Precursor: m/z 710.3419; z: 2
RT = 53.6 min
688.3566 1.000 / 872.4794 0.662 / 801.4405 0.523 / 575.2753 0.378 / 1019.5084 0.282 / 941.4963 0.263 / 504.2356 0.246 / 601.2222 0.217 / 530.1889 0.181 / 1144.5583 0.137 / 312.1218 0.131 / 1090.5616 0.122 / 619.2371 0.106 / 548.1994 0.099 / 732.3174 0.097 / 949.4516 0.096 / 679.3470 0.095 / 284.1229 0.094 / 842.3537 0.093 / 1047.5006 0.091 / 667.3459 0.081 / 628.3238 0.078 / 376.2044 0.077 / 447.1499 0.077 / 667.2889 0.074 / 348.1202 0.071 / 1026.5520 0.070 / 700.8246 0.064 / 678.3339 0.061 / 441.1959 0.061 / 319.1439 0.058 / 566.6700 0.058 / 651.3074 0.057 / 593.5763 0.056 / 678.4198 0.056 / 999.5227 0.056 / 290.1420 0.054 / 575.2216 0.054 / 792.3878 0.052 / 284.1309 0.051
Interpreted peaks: 504.24: y4, 575.28: y5 +A, 688.36: y6 +L, 801.44: y7 +L, 872.48: y8 +A, 1019.51: y9 +M(ox), 1090.56: y10 +A, 548.20: b5, 619.24: b6 +A, 732.32: b7 +L, 1026.55: y10-CH4SO, 312.12: b3-H2O, 530.19: b5-H2O, 601.22: b6-H2O, 348.12: internal EAM(ox)
Possible identities:
1) EAEAM(ox)ALLAEAER	99%
Formula: C58H98N16O23S
Precursor mass error: -1.3 ppm
Explained intensity: 68%
Cleavages seen: 7 of 12
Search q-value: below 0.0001
From protein: Alpha-soluble NSF attachment protein (NAPA, P81125)
Protein positions: 7-19
Precursor neutral mass: 1418.669 Da
Residues the ladder does not order: E1-E3, E10-R13

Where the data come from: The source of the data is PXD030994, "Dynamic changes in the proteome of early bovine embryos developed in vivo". Material from Bos taurus was analysed. The protein sample was treated with trypsin for digestion. The data come from timsTOF Pro.